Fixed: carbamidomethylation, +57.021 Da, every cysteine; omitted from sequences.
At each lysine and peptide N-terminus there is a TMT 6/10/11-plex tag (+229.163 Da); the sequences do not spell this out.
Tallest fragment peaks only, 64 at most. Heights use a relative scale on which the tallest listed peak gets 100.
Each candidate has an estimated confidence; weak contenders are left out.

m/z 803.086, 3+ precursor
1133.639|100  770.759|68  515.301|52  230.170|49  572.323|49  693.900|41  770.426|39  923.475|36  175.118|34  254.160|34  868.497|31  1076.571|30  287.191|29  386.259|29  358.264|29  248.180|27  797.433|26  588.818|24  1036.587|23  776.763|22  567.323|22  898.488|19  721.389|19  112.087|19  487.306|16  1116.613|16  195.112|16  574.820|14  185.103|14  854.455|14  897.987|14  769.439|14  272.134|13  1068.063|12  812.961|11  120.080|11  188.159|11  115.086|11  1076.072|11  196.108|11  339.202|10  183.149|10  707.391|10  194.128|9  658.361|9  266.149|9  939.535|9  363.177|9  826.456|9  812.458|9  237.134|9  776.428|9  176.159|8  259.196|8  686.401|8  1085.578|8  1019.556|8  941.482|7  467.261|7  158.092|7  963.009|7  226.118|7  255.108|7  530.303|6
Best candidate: GVEGPQGS[Phospho]PRPPAPIQQLNR - firm
Monoisotopic mass: 2406.2372 Da
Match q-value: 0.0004
Protein match: Zinc finger protein 462 (ZNF462, Q96JM2)
Location: 1159-1178
Taxon: Homo sapiens
Order not fixed by the main ion series: P5-Q6, P9-R10, P14-I15, Q17-N19
Assigned peaks: 1133.639 = y10, 770.759 = prec-H3PO4+++ M+1, 515.301 = b3, 230.170 = intact tag, 572.323 = b4, 693.900 = y12++, 770.426 = prec-H3PO4+++, 923.475 = b8-H3PO4, 175.118 = y1, 254.160 = int. PR, 868.497 = y7, 287.191 = b1, 386.259 = b2, 358.264 = a2, 797.433 = b6, 588.818 = b10-H3PO4++, 1036.587 = y9, 567.323 = y10++, 898.488 = y17-H3PO4++ M+1, 721.389 = b13-H3PO4++, 112.087 = R-NH3 immonium, 487.306 = a3, 1116.613 = y10-NH3, 195.112 = int. PP, 854.455 = b7, 897.987 = y17-H3PO4++, 769.439 = a6, 272.134 = y2-NH3, 339.202 = int. PIQ, 658.361 = y5, 266.149 = int. PPA, 939.535 = y8, 826.456 = b15-H3PO4++, 259.196 = a1, 1019.556 = y9-NH3, 467.261 = int. PIQQ, 158.092 = y1-NH3, 226.118 = int. PQ, 530.303 = y4

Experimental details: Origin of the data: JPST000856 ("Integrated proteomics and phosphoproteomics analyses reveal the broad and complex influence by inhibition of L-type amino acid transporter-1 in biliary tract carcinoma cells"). Biological source: Homo sapiens. Sample details: strain: KKU-213; material: biliary tract cancer cells; extract: IMAC phosphopeptide enrichment. Cleaved with trypsin. Mass spectrometer: Q Exactive.